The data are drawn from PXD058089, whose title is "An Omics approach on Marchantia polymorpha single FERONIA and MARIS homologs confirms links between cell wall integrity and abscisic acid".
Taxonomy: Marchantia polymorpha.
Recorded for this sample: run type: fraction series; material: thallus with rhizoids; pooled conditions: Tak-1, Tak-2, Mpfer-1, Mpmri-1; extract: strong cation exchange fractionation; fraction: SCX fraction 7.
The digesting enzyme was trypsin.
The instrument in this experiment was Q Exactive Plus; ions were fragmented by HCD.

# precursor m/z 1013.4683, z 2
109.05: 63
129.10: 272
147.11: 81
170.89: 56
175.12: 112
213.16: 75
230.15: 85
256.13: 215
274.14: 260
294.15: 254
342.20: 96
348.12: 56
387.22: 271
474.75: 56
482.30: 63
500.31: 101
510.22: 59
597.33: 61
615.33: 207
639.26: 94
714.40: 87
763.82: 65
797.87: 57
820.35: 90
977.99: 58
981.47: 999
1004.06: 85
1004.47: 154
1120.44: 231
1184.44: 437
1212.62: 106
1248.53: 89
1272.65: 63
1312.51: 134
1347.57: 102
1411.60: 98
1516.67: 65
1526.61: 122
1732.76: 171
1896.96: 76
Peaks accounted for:
- 147.11: y(1) +K
- 294.15: y(2) +M(ox)
- 510.22: y(4) +TD
- 639.26: y(5) +E
- 1184.44: y(9)
- 1411.60: y(11) +VK
- 763.82: y(12)²⁺ +D
- 820.35: y(13)²⁺ +L
- 274.14: b(3) +SSV
- 387.22: b(4) +L
- 500.31: b(5) +L
- 615.33: b(6) +D
- 714.40: b(7) +V
- 1272.65: b(11)
- 129.10: y(1)-H2O
- 230.15: y(2)-CH4SO
- 1120.44: y(9)-CH4SO
- 1248.53: y(10)-CH4SO
- 256.13: b(3)-H2O
- 482.30: b(5)-H2O
- 597.33: b(6)-H2O
- 981.47: p-CH4SO²⁺
- 1004.47: p-H2O²⁺
- 213.16: internal-VL
- 342.20: internal-LLD
Top hit: SSVLLDVKPW(diox)DDETDM(ox)K
Match probability: 85%
Calculated mass: 2024.9249 Da | Precursor mass error: -1.4 ppm | Protein: Translation elongation factor EF1B beta/delta subunit guanine nucleotide exchange domain-containing protein (MARPO_0064s0033, A0A2R6WR75) | Measured neutral mass: 2024.922 Da